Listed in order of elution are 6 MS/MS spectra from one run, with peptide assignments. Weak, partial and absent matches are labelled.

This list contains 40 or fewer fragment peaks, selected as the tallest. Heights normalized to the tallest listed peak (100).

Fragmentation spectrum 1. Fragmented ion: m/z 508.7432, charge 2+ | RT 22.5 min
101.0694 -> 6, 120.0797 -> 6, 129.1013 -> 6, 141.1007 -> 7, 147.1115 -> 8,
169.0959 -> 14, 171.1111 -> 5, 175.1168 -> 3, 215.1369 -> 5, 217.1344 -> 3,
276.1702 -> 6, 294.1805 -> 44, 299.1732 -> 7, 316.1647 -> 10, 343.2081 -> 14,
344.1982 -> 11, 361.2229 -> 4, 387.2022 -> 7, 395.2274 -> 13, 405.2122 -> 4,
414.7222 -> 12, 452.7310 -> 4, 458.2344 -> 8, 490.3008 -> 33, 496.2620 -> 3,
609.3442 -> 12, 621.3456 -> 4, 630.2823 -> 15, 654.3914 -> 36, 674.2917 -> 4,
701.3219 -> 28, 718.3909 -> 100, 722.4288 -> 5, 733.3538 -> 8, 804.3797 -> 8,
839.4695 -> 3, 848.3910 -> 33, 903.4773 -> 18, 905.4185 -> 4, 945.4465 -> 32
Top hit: none found

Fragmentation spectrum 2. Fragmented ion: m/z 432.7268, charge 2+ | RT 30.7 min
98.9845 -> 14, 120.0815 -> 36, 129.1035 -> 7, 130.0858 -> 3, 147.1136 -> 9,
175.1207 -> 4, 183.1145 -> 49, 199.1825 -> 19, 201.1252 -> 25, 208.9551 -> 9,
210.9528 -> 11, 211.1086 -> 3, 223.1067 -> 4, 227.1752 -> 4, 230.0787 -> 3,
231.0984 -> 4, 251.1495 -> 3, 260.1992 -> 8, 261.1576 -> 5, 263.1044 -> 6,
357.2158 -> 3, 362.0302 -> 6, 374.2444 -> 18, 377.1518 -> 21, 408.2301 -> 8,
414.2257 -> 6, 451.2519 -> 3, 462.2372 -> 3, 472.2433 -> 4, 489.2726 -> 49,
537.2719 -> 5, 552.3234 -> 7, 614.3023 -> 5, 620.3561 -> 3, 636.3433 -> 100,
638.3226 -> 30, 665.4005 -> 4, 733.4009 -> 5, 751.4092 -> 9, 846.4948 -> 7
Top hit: EVFDNLK [highly likely]
Error: +0.2 ppm | Order taken from the database: E1-V2
Assignments: immonium F (120.0815), y1-H2O (129.1035), y1-NH3 (130.0858), y1 (147.1136), a2 (201.1252), b2-H2O (211.1086), internal DN (230.0787), y2 (260.1992), internal FD (263.1044), y3-NH3 (357.2158), y3 (374.2444), internal FDN (377.1518), y4-NH3 (472.2433), y4 (489.2726), y5 (636.3433)

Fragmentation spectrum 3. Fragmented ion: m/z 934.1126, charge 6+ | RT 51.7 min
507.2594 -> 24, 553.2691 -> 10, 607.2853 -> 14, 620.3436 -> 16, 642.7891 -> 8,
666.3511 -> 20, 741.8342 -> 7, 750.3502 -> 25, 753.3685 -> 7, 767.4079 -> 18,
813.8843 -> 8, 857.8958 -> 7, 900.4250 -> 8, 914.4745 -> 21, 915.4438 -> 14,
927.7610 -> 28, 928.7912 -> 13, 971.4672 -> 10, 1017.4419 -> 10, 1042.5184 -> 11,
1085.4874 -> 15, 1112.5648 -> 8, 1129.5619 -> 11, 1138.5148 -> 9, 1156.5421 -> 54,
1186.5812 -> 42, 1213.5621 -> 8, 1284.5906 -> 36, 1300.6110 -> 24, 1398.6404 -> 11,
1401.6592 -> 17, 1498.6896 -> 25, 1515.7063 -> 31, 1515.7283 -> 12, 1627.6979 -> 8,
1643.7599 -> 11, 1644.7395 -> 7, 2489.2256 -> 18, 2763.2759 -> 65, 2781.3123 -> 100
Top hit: unidentified
Seems to contain ions of: HTGSGILSM(+15.99)ANAGANTNGSQFFIC(+57.02)TVK [z=3] - y4 (507.2594), b6 (553.2691), y5 (620.3436), y6 (767.4079), b9 (900.4250), y7 (914.4745), b10 (971.4672), b12 (1156.5421), b13 (1213.5621), b15 (1398.6404), y13 (1515.7283)

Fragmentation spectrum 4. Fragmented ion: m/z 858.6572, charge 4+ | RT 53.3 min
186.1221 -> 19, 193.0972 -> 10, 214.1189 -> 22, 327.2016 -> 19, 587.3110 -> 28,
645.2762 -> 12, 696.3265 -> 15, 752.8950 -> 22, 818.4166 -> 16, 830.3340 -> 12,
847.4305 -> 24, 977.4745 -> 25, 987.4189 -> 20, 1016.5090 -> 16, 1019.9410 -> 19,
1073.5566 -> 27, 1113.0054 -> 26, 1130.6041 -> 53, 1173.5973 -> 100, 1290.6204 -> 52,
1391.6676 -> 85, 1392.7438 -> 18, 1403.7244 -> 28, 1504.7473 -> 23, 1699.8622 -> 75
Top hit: unknown

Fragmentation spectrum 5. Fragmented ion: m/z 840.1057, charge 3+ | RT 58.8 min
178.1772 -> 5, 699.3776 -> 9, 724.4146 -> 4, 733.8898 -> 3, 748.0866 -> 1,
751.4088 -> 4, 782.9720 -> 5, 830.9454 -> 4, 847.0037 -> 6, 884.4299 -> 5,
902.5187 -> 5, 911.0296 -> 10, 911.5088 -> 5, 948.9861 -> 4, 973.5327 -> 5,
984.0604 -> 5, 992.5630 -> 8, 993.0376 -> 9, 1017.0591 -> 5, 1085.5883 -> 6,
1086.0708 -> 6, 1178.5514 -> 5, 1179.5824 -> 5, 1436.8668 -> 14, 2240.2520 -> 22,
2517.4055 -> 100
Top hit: unknown

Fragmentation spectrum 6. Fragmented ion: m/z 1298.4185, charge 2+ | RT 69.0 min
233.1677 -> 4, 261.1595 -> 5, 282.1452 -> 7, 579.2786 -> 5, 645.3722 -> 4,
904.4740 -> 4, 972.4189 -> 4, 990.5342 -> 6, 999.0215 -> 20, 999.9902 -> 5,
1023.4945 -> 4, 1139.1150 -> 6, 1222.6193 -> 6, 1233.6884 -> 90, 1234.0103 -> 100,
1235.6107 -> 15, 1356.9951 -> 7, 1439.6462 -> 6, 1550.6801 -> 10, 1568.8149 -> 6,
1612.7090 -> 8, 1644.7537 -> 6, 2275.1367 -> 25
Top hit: no reliable match

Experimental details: Taxon: Drosophila melanogaster. Recorded for this sample: strain: S2 cells; material: nuclear extract; extract: immunoprecipitation eluate. The digestion used trypsin. Acquired on Orbitrap Fusion Lumos.